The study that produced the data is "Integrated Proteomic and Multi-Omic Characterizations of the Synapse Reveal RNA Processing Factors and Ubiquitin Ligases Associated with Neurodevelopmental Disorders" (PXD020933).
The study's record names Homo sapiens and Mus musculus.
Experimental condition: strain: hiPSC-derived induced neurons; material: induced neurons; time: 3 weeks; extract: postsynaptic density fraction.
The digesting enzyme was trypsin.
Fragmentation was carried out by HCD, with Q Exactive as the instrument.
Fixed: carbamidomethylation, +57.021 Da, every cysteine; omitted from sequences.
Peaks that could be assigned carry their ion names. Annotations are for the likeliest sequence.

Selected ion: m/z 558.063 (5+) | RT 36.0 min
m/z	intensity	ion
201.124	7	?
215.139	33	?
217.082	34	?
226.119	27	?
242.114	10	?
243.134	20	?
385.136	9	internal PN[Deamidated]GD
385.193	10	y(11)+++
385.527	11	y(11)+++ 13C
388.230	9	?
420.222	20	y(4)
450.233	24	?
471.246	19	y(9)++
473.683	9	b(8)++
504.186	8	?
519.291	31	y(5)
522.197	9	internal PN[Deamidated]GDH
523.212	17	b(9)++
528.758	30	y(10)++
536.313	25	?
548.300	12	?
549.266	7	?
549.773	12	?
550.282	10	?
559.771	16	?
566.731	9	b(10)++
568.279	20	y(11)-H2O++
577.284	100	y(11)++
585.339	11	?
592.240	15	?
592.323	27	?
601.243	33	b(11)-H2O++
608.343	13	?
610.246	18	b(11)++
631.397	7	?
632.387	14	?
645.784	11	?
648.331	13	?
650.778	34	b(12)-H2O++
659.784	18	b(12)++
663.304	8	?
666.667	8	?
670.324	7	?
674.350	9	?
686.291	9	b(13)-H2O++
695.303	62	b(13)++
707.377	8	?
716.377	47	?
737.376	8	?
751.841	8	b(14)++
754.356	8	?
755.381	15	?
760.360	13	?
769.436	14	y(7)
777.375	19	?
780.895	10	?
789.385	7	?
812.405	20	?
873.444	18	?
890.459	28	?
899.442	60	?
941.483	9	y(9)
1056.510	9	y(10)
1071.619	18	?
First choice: TM[Oxidation]HGHDHNVSSVAIMPN[Deamidated]GDHIVSASR - firm, 99%
Mods: oxidation on M2 and deamidation on N17 | Molecular formula: C114H180N38O40S2 | Calculated monoisotopic mass: 2785.2660 Da | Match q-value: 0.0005 | Neutral mass: 2785.279 Da